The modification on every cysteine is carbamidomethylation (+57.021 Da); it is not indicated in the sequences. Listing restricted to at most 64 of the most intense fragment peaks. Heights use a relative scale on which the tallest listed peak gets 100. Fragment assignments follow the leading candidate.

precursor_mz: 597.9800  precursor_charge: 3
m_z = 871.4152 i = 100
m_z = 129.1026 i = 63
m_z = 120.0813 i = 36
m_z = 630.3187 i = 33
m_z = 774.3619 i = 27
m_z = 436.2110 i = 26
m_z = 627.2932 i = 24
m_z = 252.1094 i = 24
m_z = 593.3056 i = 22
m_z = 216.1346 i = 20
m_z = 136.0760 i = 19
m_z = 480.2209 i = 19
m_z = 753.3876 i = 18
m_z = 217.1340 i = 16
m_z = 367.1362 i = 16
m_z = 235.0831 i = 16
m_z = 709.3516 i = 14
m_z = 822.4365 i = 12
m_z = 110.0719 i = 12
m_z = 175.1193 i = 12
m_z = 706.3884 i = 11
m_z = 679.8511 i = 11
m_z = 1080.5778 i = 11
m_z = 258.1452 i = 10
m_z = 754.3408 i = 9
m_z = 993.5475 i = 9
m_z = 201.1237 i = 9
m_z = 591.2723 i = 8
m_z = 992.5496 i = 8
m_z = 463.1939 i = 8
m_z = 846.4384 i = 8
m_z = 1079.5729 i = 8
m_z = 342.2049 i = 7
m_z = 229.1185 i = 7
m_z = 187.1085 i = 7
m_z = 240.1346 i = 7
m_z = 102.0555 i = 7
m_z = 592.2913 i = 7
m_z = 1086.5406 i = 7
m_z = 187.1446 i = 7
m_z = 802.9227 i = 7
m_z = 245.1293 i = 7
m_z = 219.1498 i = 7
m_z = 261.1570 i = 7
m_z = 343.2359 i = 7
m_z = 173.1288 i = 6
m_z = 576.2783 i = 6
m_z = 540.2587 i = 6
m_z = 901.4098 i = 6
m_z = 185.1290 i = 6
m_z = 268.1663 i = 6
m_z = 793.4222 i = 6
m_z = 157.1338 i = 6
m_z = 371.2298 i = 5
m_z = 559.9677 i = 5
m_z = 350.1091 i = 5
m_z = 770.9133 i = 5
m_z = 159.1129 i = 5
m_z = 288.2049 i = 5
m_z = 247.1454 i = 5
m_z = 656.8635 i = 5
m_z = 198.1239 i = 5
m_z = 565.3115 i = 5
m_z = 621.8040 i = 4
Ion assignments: y_1 +R at 175.12 | y_4 +SMF at 540.26 | y_5 +S at 627.29 | y_6 +F at 774.36 | y_7 +P at 871.42 | y_7++ at 436.21 | y_9 +SK at 1086.54 | y_11++ +LL at 656.86 | y_13++ +DL at 770.91 | y_14+++ +H at 559.97 | b_2 +NH at 252.11 | b_3 +D at 367.14 | b_4 +L at 480.22 | b_5 +L at 593.31 | b_6 +L at 706.39 | b_7 +S at 793.42 | b_2-NH3 at 235.08 | b_3-NH3 at 350.11 | b_4-NH3 at 463.19 | b_5-NH3 at 576.28 | a_5 at 565.31 | int LS-CO at 173.13 | int SK-H2O at 198.12 | int LS at 201.12 | int SK at 216.13 | int PF-CO at 217.13 | int DL at 229.12 | int PF at 245.13 | int DLL at 342.20 | immonium H at 110.07 | immonium F at 120.08
Proposed sequence: NHDLLLSKPFSSMFR 0.99
PTMs: none; Formula: C81H126N22O22S; Intensity explained: 58%; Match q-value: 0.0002; Protein's organism: Plasmodium falciparum; Observed mass: 1790.918 Da; Order not shown by the fragments: S12-F14

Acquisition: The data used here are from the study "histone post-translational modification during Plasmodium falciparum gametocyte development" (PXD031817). Sample from Plasmodium falciparum 3D7. Saponin-released gametocytes lysed in Triton buffer; histones acid-extracted (0.25 M HCl), TCA-precipitated, separated by SDS-PAGE, three gel slices digested with trypsin, chymotrypsin or elastase; NanoAcquity nanoLC coupled to Q Exactive Plus Orbitrap MS/MS. Conditions of this sample: strain: 3D7; material: gametocytes; extract: acid-extracted histones, in-gel digest. Protein digestion was performed with trypsin. The measurements were made on Q Exactive Plus.